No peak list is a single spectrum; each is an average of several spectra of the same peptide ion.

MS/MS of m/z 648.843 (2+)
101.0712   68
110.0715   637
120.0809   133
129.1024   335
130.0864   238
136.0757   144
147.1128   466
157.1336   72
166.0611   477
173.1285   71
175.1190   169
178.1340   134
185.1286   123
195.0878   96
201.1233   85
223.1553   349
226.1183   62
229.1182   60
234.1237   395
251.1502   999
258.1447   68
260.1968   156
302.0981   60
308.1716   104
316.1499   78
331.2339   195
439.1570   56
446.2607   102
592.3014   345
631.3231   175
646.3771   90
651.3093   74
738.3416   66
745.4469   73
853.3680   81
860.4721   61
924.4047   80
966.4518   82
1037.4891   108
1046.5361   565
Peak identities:
b2	251.15
H immonium	110.07
y10	1046.54
y1	147.11
a2	223.16
y11(2+)	592.30
y1-18	129.10
y1-17	130.09
y3	331.23
y2	260.20
int(AL)	185.13
b10	1037.49
b3	308.17
y4	446.26
int(HG)	195.09
y6	646.38
int(SL)	201.12
b9	966.45
int(SLD)	316.15
b6	651.31
y7	745.45
int(AL-28)	157.13
int(SL-28)	173.13
b7	738.34
y8	860.47
int(GED)	302.10
int(LD)	229.12
int(HGED)	439.16
Ranking:
1) LHGEDVSLDALK (confidence 99%)
Modified residues: none
Intensity explained: 74%
Cleavages seen: 11 of 11
Source protein: Glutamate racemase (murI, P22634)
Position in protein: 173-184
Protein's organism: Escherichia coli

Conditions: Biological source: Escherichia coli. Acquired with HCD fragmentation.